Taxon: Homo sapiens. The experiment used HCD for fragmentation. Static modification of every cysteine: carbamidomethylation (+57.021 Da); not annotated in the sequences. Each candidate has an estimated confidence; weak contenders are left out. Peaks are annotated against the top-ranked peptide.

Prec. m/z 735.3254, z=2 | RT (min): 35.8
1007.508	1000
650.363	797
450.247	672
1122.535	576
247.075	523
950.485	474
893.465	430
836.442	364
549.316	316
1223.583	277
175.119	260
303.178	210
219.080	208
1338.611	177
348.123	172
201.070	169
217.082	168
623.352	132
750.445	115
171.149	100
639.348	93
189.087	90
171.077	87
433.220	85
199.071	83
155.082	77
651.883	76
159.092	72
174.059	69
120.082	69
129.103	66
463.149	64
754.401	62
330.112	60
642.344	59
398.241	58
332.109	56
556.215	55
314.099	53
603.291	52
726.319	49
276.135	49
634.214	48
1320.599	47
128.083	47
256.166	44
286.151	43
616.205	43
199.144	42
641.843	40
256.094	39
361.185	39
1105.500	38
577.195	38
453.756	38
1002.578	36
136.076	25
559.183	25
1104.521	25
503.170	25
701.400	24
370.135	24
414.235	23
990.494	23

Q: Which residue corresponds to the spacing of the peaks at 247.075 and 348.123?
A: Peak-to-peak difference 101.048; matches threonine (T), residue mass 101.048.

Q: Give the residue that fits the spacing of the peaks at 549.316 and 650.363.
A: A difference of 101.047 is observed; it matches threonine (T), residue mass 101.048.

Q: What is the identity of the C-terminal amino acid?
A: Arginine (R).

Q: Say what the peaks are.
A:
- 120.082: imm. F
- 159.092: imm. W
- 175.119: y1
- 189.087: internal DT-CO
- 199.071: internal DT-H2O
- 217.082: internal DT
- 219.080: a2
- 247.075: b2
- 276.135: internal FQ
- 286.151: y2-NH3
- 303.178: y2
- 314.099: internal DTD-H2O
- 330.112: b3-H2O
- 332.109: internal DTD
- 348.123: b3
- 433.220: y3-NH3
- 450.247: y3
- 463.149: b4
- 549.316: y4
- 559.183: b6-H2O
- 577.195: b6
- 603.291: y11-H2O++
- 616.205: b7-H2O
- 634.214: b7
- 650.363: y5
- 726.319: precursor-H2O++
- 836.442: y6
- 893.465: y7
- 950.485: y8
- 1007.508: y9
- 1104.521: y10-H2O
- 1105.500: y10-NH3
- 1122.535: y10
- 1223.583: y11
- 1320.599: y12-H2O
- 1338.611: y12

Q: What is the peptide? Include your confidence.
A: MDTDGGGWTVFQR
Confidence in the match: 0.99
Also possible: none

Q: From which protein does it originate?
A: Ficolin-1 (FCN1, O00602), residues 148 to 160; the same sequence is also encoded elsewhere (other genes: 1).

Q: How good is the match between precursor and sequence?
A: The theoretical value, m/z 735.3275, yields a relative error of -2.9 ppm.